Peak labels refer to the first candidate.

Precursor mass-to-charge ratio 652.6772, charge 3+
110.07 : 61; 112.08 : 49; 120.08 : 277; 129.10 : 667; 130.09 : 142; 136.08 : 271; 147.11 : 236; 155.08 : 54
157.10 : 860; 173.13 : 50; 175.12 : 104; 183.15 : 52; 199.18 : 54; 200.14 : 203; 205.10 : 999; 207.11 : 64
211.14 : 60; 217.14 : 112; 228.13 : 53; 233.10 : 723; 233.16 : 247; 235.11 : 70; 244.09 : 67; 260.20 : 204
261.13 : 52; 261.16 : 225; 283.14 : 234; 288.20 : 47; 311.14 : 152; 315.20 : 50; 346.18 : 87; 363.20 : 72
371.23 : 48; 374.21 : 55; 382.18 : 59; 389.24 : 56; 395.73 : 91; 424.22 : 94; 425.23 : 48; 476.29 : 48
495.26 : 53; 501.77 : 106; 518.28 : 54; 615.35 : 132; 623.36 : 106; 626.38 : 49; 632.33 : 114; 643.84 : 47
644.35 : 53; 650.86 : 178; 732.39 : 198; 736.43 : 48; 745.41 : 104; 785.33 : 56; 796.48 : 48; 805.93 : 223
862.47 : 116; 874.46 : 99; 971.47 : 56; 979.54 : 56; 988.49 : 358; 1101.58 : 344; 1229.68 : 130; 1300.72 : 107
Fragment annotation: 147.11 is y1 | 260.20 is y2 | 389.24 is y3 | 518.28 is y4 | 632.33 is y5 | 745.41 is y6 | 874.46 is y7 | 988.49 is y8 | 1101.58 is y9 | 1229.68 is y10 | 615.35 is y10^2+ | 1300.72 is y11 | 650.86 is y11^2+ | 732.39 is y12^2+ | 805.93 is y13^2+ | 862.47 is y14^2+ | 233.10 is b2 | 346.18 is b3 | 129.10 is y1-H2O | 130.09 is y1-NH3 | 371.23 is y3-H2O | 971.47 is y8-NH3 | 205.10 is a2 | 200.14 is int AK | 207.11 is int YA-CO | 228.13 is int IN | 233.16 is int IF-CO | 235.11 is int YA | 244.09 is int NE | 261.16 is int IF | 283.14 is int FY-CO | 311.14 is int FY | 363.20 is int YAK | 382.18 is int FYA | 424.22 is int IFY | 476.29 is int YAKI | 495.26 is int IFYA | 120.08 is Imm-F | 136.08 is Imm-Y
Best candidate: TMIFYAKINELNEELK
Conf.: very high
Competing matches: none
Formula: C89H142N20O27S
Intensity explained: 76%
Cleavages seen: 14 of 15
Residues whose order the peaks leave open: T1-M2

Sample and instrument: Sample details: run type: standard. Ions fragmented via HCD. Source: synthetic peptides.